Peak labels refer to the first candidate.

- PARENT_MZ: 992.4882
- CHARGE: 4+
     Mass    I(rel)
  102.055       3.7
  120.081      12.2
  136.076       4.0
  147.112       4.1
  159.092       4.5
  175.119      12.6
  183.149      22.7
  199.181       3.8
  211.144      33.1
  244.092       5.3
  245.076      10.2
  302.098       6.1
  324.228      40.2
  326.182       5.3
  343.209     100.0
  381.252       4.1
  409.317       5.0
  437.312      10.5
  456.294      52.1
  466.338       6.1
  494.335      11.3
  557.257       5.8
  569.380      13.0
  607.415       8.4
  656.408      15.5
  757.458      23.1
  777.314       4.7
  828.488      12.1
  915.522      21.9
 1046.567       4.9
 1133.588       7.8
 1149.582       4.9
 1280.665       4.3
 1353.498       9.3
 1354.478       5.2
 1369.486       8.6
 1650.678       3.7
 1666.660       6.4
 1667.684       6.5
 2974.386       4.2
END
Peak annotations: y1 175.119, y3 343.209, y4 456.294, y5 569.380, y6 656.408, y7 757.458, y8 828.488, y9 915.522, y10 1046.567, y11 1133.588, y12 1280.665, b12 1369.486, y3-17 326.182, int(IP-28) 183.149, int(IP) 211.144, int(AGD) 244.092, int(DE) 245.076, int(GDE) 302.098, int(IPI) 324.228, int(IPIL) 437.312, int(PILLG) 494.335, int(PILLGL) 607.415, imm(E) 102.055, imm(F) 120.081, imm(W) 159.092
Matches:
- WVGM[+15.9949]C[+71.0371]GEM[+15.9949]AGDEIAIPILLGLGLDEFSMSATSILPAR, highly likely
Protein: Phosphoenolpyruvate-protein phosphotransferase (ptsI, P08838)
Residues: 498-534
Species: Bacillus subtilis
Observed mass: 3965.924 Da

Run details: Sampled organism(s): Bacillus subtilis subsp. subtilis str. 168. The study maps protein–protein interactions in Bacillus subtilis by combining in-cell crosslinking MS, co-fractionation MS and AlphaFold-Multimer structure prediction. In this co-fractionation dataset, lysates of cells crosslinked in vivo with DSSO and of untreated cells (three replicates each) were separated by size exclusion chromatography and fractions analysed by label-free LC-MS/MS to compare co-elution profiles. Sample conditions: strain: 168. The proteins were cleaved with trypsin. The instrument used was Q Exactive.